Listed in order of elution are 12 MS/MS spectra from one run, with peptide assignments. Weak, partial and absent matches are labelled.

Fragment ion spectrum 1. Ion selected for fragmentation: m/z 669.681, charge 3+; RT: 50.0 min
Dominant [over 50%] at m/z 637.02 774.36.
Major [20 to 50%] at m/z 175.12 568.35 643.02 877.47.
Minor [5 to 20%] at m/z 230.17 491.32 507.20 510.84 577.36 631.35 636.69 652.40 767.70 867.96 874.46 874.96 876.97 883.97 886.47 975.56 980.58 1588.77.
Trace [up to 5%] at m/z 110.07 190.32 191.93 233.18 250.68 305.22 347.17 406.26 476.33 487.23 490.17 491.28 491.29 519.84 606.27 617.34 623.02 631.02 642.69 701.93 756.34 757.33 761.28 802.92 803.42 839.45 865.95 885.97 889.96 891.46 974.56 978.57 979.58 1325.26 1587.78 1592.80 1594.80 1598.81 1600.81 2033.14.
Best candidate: (+304.21)-TK(+304.21)LS(+79.97)DPAVC(+57.02)GDR 0.99
Mods: a TMTpro tag on the N-terminus, a TMTpro tag on K2, phosphorylation on S4 and carbamidomethylation on C9
From protein: Syntaphilin (Snph, Q80U23)
Protein positions: 216-227
Assignments: y1 (175.12) | whole tag (305.22) | y3 (347.17) | b1 (406.26) | b3^2 (476.33) | y4-NH3 (490.17) | y4 (507.20) | b4-H3PO4^2 (510.84) | b5-H3PO4^2 (568.35) | y5 (606.27) | b5^2 (617.34) | p-H3PO4^3 (637.02) | b7-H3PO4^2 (652.40) | b8-H3PO4^2 (701.93) | y7-H2O (756.34) | y7-NH3 (757.33) | y7 (774.36) | b11-H3PO4^2 (867.96)

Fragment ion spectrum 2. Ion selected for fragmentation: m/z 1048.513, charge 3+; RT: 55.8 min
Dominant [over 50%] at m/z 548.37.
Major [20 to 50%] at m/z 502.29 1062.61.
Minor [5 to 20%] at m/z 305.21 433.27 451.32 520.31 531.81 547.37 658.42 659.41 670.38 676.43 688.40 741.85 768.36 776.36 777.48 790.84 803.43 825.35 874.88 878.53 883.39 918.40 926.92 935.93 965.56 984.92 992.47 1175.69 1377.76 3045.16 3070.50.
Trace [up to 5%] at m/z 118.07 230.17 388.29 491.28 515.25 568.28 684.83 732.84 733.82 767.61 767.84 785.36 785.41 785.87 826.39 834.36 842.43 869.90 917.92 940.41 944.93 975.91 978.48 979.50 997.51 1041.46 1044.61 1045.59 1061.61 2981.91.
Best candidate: (+304.21)-QSPAN(+0.98)GHS(+79.97)STNNSVSDLPSTTQPK(+304.21) 0.90
Mods: a TMTpro tag on the N-terminus, deamidation on N5, phosphorylation on S8 and a TMTpro tag on K24
From protein: Peripheral plasma membrane protein CASK (Cask, O70589)
Protein positions: 588-611
Assignments: whole tag (305.21) | b1 (433.27) | y1 (451.32) | b2-H2O (502.29) | PSTTQ internal (515.25) | b2 (520.31) | y7^2 (531.81) | y2 (548.37) | y3-H2O (658.42) | y3-NH3 (659.41) | b4-H2O (670.38) | y3 (676.43) | b11-H3PO4^2 (684.83) | b4 (688.40) | b11^2 (733.82) | b12-H3PO4^2 (741.85) | y4 (777.48) | b13-H3PO4^2 (785.36) | b5-H2O (785.41) | b13-H3PO4^2+i (785.87) | b12^2 (790.84) | b5 (803.43) | b13-H2O^2 (825.35) | b13^2 (834.36) | b6-H2O (842.43) | b14-H2O^2 (874.88) | y5 (878.53) | b15-H2O^2 (918.40) | b16-H3PO4^2 (935.93) | y6 (965.56) | b16-H2O^2 (975.91) | b7-H2O (979.50) | b16^2 (984.92) | b17-H3PO4^2 (992.47) | b7 (997.51) | b17^2 (1041.46) | y7-H2O (1044.61) | y7-NH3 (1045.59) | y7 (1062.61) | y8 (1175.69) | y10 (1377.76)

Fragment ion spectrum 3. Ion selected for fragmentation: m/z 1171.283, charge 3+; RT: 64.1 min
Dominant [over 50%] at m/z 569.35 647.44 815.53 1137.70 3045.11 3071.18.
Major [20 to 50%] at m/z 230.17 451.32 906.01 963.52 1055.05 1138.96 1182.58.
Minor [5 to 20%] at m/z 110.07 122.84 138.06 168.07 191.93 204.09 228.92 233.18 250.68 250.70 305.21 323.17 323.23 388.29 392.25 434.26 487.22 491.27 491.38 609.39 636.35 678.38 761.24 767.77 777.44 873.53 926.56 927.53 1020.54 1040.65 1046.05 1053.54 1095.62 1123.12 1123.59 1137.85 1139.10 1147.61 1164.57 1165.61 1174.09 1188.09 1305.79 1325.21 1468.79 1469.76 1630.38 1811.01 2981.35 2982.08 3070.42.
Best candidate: (+304.21)-ETTSGTTAEPVK(+304.21)N(+0.98)NS(+79.97)PAPPQPAPVK(+304.21) 0.80; alternatively (+304.21)-ETTSGTTAEPVK(+304.21)NN(+0.98)S(+79.97)PAPPQPAPVK(+304.21) 0.10
From protein: Cyclin-dependent kinase 12 (Cdk12, Q14AX6)
Protein positions: 1065-1089
Assignments (best match): whole tag (305.21) | PPQ internal (323.17) | b1 (434.26) | y1 (451.32) | PAPPQ internal (491.27) | y8^2 (569.35) | b3 (636.35) | y3 (647.44) | y5 (815.53) | b12^2 (906.01) | y6-NH3 (926.56) | b13^2 (963.52) | b14^2 (1020.54) | y7 (1040.65) | b8 (1053.54) | b15-H3PO4^2 (1055.05) | y8 (1137.70) | b17-H3PO4^2 (1139.10) | b9-H2O (1164.57) | p-NH3^3 (1165.61) | b9 (1182.58) | b17^2 (1188.09) | y10 (1305.79) | b12 (1811.01)

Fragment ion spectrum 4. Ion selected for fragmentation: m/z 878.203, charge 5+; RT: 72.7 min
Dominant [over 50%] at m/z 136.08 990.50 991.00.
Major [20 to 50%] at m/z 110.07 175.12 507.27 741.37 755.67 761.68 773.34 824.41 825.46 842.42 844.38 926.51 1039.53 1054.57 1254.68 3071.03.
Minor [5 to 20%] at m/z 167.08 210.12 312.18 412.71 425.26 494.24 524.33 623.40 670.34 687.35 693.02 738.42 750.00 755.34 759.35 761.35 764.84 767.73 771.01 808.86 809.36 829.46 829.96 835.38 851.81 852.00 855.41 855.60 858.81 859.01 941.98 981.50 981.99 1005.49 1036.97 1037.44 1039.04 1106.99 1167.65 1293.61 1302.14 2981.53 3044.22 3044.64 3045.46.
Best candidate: (+304.21)-SDYATYSNSN(+0.98)HAAPS(+79.97)SNASPPEGFASHSLQTSDVVIHR 0.65; alternatively (+304.21)-SDYATYSN(+0.98)SNHAAPS(+79.97)SNASPPEGFASHSLQTSDVVIHR 0.25
Assignments (best match): immonium H (110.07) | immonium Y (136.08) | y1 (175.12) | y2 (312.18) | y3 (425.26) | b2 (507.27) | y4 (524.33) | y5 (623.40) | b3 (670.34) | y19^3 (693.02) | y6 (738.42) | b4 (741.37) | b11^2 (773.34) | b12^2 (808.86) | b12^2+i (809.36) | b5-H2O (824.41) | y7 (825.46) | b13-H2O^2 (835.38) | b5 (842.42) | b13^2 (844.38) | y8 (926.51) | y17^2 (941.98) | y18-H2O^2 (981.50) | y18-NH3^2 (981.99) | y18^2 (990.50) | y18^2+i (991.00) | b6 (1005.49) | y19^2 (1039.04) | y19^2+i (1039.53) | y9 (1054.57) | b19-H3PO4^2 (1106.99) | y10 (1167.65) | y11 (1254.68)

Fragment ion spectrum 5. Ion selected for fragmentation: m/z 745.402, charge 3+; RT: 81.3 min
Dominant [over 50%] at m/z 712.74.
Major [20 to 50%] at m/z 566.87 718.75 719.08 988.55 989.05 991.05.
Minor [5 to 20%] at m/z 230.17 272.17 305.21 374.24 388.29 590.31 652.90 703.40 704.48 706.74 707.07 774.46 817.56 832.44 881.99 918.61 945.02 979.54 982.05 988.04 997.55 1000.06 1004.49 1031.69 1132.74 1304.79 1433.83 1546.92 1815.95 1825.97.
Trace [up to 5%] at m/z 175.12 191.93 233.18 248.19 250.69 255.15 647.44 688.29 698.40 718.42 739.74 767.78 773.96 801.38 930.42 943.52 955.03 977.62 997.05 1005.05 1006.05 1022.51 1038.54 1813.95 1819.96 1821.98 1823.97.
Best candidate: (+304.21)-S(+79.97)SELEGDTITLK(+304.21)PR 0.90; alternatively (+304.21)-SS(+79.97)ELEGDTITLK(+304.21)PR 0.10
Localization is not certain.
Mods: a TMTpro tag on the N-terminus, phosphorylation on S1 and a TMTpro tag on K12
From protein: Serine/threonine-protein kinase MARK2 (Mark2, Q05512)
Protein positions: 365-378
Assignments (best match): y1 (175.12) | y2-NH3 (255.15) | y2 (272.17) | whole tag (305.21) | y7^2 (566.87) | b3-H3PO4 (590.31) | TLK(+304.21) internal (647.44) | y9^2 (652.90) | b3 (688.29) | b4-H3PO4 (703.40) | y3 (704.48) | p-H3PO4^3 (712.74) | y11^2 (773.96) | y11^2+i (774.46) | b4 (801.38) | y4 (817.56) | b5-H3PO4 (832.44) | y13^2 (881.99) | y5 (918.61) | b5 (930.42) | b7-H3PO4 (1004.49) | y6 (1031.69) | y7 (1132.74) | y9 (1304.79) | y10 (1433.83) | y11 (1546.92)

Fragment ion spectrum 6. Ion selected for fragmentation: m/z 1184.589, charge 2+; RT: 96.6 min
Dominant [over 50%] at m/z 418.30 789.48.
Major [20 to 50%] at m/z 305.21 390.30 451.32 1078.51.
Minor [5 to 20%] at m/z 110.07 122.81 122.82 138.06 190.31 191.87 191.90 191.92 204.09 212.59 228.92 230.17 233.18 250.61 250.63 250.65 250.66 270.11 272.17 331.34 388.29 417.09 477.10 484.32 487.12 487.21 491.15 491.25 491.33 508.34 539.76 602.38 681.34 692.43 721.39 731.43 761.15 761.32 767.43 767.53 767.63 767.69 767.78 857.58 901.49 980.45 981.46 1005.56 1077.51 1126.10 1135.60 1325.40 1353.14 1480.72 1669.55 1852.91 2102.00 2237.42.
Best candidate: (+304.21)-LPSET(+79.97)SFTDSEPPSGK(+304.21) at M+1 0.50; alternatively (+304.21)-LPSETS(+79.97)FTDSEPPSGK(+304.21) at M+1 0.40; alternatively (+304.21)-LPSETSFT(+79.97)DSEPPSGK(+304.21) at M+1 0.05
Localization is not certain.
From protein: CRK SH3-binding GNRP (Rapgef1, Q3UHC1)
Protein positions: 757-772
Assignments (best match): whole tag (305.21) | a1 (390.30) | b1 (418.30) | y1 (451.32) | y2 (508.34) | b3 (602.38) | y4 (692.43) | b4 (731.43) | y5 (789.48) | b6-H3PO4 (901.49) | b6-H2O (981.46) | y7 (1005.56) | b11-H3PO4 (1480.72)

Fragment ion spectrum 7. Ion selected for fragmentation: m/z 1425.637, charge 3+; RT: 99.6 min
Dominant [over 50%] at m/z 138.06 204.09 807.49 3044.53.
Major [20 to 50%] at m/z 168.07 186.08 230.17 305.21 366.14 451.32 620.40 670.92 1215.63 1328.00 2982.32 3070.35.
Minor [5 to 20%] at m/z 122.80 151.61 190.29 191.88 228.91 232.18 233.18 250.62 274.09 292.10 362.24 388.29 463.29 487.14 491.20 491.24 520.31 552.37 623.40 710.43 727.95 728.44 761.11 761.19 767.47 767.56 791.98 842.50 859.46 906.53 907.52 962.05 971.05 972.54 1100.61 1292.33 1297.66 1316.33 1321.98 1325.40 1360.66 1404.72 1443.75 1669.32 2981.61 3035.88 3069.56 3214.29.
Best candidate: (+304.21)-GTGPGGQLQDLDC(+57.02)S(+79.97)S(+79.97)S(+79.97)DDEGATQNTK(+304.21)PSATK(+304.21) 0.90
Mods: a TMTpro tag on the N-terminus, carbamidomethylation on C13, phosphorylation on S14, phosphorylation on S15, phosphorylation on S16, a TMTpro tag on K26 and a TMTpro tag on K31
From protein: Signal recognition particle receptor subunit alpha (Srpra, Q9DBG7)
Protein positions: 282-312
Assignments: whole tag (305.21) | b1 (362.24) | y1 (451.32) | b2 (463.29) | b3 (520.31) | y2 (552.37) | y6^2 (620.40) | y3 (623.40) | y7^2 (670.92) | y4 (710.43) | y8^2 (727.95) | y9^2 (791.98) | y5 (807.49) | y10^2 (842.50) | b7 (859.46) | y12^2 (906.53) | y13-H2O^2 (962.05) | y13^2 (971.05) | b8 (972.54) | b9 (1100.61) | b10 (1215.63) | b12 (1443.75)

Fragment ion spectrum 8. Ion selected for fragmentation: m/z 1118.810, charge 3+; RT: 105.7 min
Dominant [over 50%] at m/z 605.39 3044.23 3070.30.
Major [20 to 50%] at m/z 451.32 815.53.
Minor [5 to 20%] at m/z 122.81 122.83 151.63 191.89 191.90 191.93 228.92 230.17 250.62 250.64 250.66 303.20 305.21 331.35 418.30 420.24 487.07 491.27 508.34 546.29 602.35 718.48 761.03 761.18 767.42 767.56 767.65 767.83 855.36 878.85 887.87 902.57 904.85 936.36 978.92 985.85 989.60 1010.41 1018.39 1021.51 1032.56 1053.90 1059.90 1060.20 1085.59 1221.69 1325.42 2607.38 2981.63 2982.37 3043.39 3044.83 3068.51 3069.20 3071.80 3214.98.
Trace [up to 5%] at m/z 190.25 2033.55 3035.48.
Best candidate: (+304.21)-LDS(+79.97)SEM(+15.99)DHS(+79.97)ENEDYTMSSPLPGK(+304.21) at M+1 0.45; alternatively (+304.21)-LDS(+79.97)S(+79.97)EM(+15.99)DHSENEDYTMSSPLPGK(+304.21) at M+1 0.40; alternatively (+304.21)-LDSS(+79.97)EM(+15.99)DHS(+79.97)ENEDYTMSSPLPGK(+304.21) at M+1 0.15
Localization is not certain.
From protein: Sister chromatid cohesion protein PDS5 homolog B (Pds5b, Q4VA53)
Protein positions: 1174-1196
Assignments (best match): y3^2 (303.20) | whole tag (305.21) | b1 (418.30) | y1 (451.32) | y2 (508.34) | b3-H3PO4 (602.35) | y3 (605.39) | y4 (718.48) | y5 (815.53) | b12-H3PO4^2 (878.85) | y6 (902.57) | b13-H3PO4^2 (936.36) | y7 (989.60) | y9 (1221.69)

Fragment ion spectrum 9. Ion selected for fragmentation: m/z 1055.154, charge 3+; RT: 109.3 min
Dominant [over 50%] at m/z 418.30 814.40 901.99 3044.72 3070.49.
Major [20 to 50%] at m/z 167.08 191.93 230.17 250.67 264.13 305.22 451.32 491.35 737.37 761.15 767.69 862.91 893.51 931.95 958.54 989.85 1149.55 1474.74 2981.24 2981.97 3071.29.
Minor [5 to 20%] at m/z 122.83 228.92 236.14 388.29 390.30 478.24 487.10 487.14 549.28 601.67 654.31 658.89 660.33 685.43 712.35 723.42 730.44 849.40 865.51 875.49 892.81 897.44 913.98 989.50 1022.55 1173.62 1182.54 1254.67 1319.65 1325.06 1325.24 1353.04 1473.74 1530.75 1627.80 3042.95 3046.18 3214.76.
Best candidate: (+304.21)-LPNTYPNS(+79.97)PS(+79.97)PGPGGLGGSVHYATMAR at M+1 0.98
Mods: a TMTpro tag on the N-terminus, phosphorylation on S8 and phosphorylation on S10
From protein: Dedicator of cytokinesis protein 7 (Dock7, Q8R1A4)
Protein positions: 855-881
Assignments: whole tag (305.22) | a1 (390.30) | b1 (418.30) | y4 (478.24) | y5 (549.28) | y13^2 (660.33) | y6 (712.35) | b4 (730.44) | y15^2 (737.37) | y17^2 (814.40) | y7 (849.40) | a5 (865.51) | b5-H2O (875.49) | b5 (893.51) | y19-H3PO4^2 (897.44) | y11 (1149.55) | b8-H3PO4 (1173.62) | y13 (1319.65) | y15 (1473.74) | y15+i (1474.74) | y16 (1530.75) | y17 (1627.80)

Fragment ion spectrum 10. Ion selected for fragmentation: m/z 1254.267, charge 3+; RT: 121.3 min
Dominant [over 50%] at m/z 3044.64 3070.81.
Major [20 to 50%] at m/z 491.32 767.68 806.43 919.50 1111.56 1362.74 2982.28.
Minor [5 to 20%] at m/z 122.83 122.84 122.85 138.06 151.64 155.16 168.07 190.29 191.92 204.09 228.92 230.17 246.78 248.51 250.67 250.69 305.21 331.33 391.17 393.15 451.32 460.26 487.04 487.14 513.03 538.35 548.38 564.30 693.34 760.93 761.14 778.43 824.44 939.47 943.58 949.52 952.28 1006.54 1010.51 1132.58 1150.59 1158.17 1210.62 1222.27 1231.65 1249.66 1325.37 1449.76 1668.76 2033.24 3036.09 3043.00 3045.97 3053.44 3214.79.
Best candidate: (+304.21)-GSDELLSGSVLSS(+79.97)PNSNM(+15.99)SGMVVTAN(+0.98)GNDSK(+304.21) at M+1 0.90
Mods: a TMTpro tag on the N-terminus, phosphorylation on S13, oxidation on M18, deamidation on N26 and a TMTpro tag on K31
From protein: Polypyrimidine tract-binding protein 2 (Ptbp2, Q91Z31)
Protein positions: 15-45
Assignments: whole tag (305.21) | y1 (451.32) | y2 (538.35) | b3 (564.30) | b4 (693.34) | a5 (778.43) | b5 (806.43) | y5 (824.44) | b6 (919.50) | y6 (939.47) | b7 (1006.54) | y7 (1010.51) | y8 (1111.56) | b9-H2O (1132.58) | b9 (1150.59) | y9 (1210.62) | b10-H2O (1231.65) | b10 (1249.66) | b11 (1362.74) | b12 (1449.76)

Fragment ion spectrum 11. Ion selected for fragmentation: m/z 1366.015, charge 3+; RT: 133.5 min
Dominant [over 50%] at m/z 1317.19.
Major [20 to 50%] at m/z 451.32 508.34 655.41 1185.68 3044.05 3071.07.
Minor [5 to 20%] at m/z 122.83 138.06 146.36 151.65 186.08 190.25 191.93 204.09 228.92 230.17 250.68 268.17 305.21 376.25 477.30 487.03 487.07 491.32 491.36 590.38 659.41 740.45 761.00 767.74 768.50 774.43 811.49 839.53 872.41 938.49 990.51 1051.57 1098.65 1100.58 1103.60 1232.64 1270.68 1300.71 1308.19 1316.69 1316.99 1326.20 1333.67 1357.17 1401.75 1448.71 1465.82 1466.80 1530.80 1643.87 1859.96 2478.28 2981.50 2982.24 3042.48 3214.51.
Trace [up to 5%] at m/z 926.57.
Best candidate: (+304.21)-AGNLYDIS(+79.97)EDNSLQELDQPAAPVAVSSN(+0.98)ASTTK(+304.21) at M+1 0.90
Mods: a TMTpro tag on the N-terminus, phosphorylation on S8, deamidation on N28 and a TMTpro tag on K33
From protein: Glutamate receptor ionotropic, NMDA 2B (Grin2b, Q01097)
Protein positions: 1248-1280
Assignments: APV internal (268.17) | whole tag (305.21) | b1 (376.25) | y1 (451.32) | y4 (740.45) | y5 (811.49) | b6 (938.49) | b7 (1051.57) | y8 (1100.58) | y10 (1270.68) | y23^2 (1317.19) | y12 (1466.80)

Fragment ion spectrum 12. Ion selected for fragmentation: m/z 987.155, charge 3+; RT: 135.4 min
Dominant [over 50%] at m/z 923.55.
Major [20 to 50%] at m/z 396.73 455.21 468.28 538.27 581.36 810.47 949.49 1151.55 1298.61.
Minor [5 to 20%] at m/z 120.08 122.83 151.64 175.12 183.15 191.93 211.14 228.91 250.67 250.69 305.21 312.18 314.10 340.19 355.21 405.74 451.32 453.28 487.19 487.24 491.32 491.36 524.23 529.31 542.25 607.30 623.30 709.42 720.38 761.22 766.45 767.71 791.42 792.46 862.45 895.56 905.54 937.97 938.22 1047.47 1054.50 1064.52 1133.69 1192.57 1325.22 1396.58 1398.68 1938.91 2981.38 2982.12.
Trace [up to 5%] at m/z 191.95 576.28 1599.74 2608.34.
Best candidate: (+304.21)-YLQTLPLEDSVFSDSAAIS(+79.97)PEHR 0.99
Mods: a TMTpro tag on the N-terminus and phosphorylation on S19
From protein: Connector enhancer of kinase suppressor of ras 2 (Cnksr2, Q80YA9)
Protein positions: 783-805
Assignments: immonium F (120.08) | y1 (175.12) | LP-CO internal (183.15) | LP internal (211.14) | whole tag (305.21) | y2 (312.18) | PLE internal (340.19) | PLED internal (455.21) | b1 (468.28) | y9^2 (524.23) | y4 (538.27) | PLEDS internal (542.25) | y11-H3PO4^2 (576.28) | b2 (581.36) | y5-H3PO4 (607.30) | b3 (709.42) | y6-H3PO4 (720.38) | y7-H3PO4 (791.42) | b4-H2O (792.46) | b4 (810.47) | y8-H3PO4 (862.45) | a5 (895.56) | b5-H2O (905.54) | b5 (923.55) | y9-H3PO4 (949.49) | y10-H3PO4 (1064.52) | b7 (1133.69) | y11-H3PO4 (1151.55) | y12-H3PO4 (1298.61) | y12 (1396.58) | y15-H3PO4 (1599.74) | y18-H3PO4 (1938.91)

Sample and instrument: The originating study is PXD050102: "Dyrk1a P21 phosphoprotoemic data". Material from Mus musculus was analysed. Proteolysis was carried out with trypsin. Acquisition details: instrument Orbitrap Fusion, fragmentation HCD.